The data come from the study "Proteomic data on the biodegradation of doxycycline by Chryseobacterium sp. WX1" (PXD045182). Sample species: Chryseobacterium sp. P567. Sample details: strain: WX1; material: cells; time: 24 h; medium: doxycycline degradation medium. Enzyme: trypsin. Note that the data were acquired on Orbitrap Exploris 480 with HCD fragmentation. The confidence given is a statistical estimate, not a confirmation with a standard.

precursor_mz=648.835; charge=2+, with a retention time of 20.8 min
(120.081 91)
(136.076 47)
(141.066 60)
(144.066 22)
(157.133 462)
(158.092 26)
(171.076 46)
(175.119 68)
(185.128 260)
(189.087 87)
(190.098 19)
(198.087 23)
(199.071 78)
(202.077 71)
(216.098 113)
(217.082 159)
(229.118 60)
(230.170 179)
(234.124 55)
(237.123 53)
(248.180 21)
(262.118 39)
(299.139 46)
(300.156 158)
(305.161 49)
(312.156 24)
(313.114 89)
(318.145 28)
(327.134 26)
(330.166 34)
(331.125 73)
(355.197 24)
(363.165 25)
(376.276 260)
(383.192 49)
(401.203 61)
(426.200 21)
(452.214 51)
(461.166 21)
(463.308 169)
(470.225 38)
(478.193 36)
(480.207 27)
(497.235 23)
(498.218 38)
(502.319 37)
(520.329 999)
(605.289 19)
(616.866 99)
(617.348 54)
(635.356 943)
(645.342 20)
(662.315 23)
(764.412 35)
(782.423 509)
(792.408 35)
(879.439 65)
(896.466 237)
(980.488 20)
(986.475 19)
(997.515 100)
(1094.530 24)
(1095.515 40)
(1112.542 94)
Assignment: ALDTNFDGSK[TMT6plex], 99%
PTMs: a TMT 6/10/11-plex tag on K10
Monoisotopic mass: 1295.6560 Da
Cleavages seen: 8 of 9
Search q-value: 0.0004
Measured neutral mass: 1295.655 Da
Residues the ladder does not order: A1-L2
Ion assignments:
(120.081 91) immonium F
(136.076 47) ?
(141.066 60) ?
(144.066 22) ?
(157.133 462) a2
(158.092 26) ?
(171.076 46) ?
(175.119 68) ?
(185.128 260) b2
(189.087 87) int. DT-CO
(190.098 19) ?
(198.087 23) int. TN-H2O
(199.071 78) int. DT-H2O
(202.077 71) ?
(216.098 113) int. TN
(217.082 159) int. DT
(229.118 60) int. LD
(230.170 179) whole tag
(234.124 55) int. NF-CO
(237.123 53) ?
(248.180 21) ?
(262.118 39) int. NF
(299.139 46) ?
(300.156 158) b3
(305.161 49) ?
(312.156 24) int. LDT-H2O
(313.114 89) int. DTN-H2O
(318.145 28) ?
(327.134 26) ?
(330.166 34) int. LDT
(331.125 73) int. DTN
(355.197 24) ?
(363.165 25) int. TNF
(376.276 260) y1
(383.192 49) b4-H2O
(401.203 61) b4
(426.200 21) ?
(452.214 51) ?
(461.166 21) ?
(463.308 169) y2
(470.225 38) ?
(478.193 36) int. DTNF
(480.207 27) ?
(497.235 23) b5-H2O
(498.218 38) b5-NH3
(502.319 37) y3-H2O
(520.329 999) y3
(605.289 19) ?
(616.866 99) ?
(617.348 54) y4-H2O
(635.356 943) y4
(645.342 20) ?
(662.315 23) b6
(764.412 35) y5-H2O
(782.423 509) y5
(792.408 35) ?
(879.439 65) y6-NH3
(896.466 237) y6
(980.488 20) y7-NH3
(986.475 19) ?
(997.515 100) y7
(1094.530 24) y8-H2O
(1095.515 40) y8-NH3
(1112.542 94) y8